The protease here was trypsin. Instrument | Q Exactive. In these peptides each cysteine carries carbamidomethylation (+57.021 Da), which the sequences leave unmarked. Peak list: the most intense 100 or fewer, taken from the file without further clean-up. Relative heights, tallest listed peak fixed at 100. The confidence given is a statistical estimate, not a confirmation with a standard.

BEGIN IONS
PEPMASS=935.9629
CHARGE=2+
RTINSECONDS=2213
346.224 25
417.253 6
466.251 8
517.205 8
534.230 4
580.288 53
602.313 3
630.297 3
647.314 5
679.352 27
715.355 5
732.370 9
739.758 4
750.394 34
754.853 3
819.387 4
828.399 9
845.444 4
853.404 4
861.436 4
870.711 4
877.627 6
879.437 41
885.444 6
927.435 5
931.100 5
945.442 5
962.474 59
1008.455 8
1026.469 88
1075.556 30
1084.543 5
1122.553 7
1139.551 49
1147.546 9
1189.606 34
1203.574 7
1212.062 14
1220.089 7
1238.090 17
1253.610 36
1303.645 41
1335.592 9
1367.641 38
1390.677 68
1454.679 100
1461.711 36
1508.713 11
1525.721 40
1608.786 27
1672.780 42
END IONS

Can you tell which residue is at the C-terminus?
Arginine, R.

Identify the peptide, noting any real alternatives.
{"VVFASNNIM(+15.99)EAVNQYR": "99%"}

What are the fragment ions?
466.251 y3, 580.288 y4, 679.352 y5, 750.394 y6, 879.437 y7, 1026.469 y8, 1139.551 y9, 1253.610 y10, 1367.641 y11, 1454.679 y12, 1525.721 y13, 1672.780 y14, 417.253 b4, 732.370 b7, 845.444 b8, 861.436 y7-18, 962.474 y8-64, 1008.455 y8-18, 1075.556 y9-64, 1189.606 y10-64, 1303.645 y11-64, 1390.677 y12-64, 1461.711 y13-64, 1508.713 y13-17, 754.853 y13-17^2, 1608.786 y14-64, 715.355 b7-17, 927.435 p-17^2

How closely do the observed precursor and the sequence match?
Calculated m/z 935.9594 implies an error of +3.7 ppm.

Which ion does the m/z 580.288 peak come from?
For m/z 580.288, the assignment is y4: the last 4 residues (NQYR), charge 1+.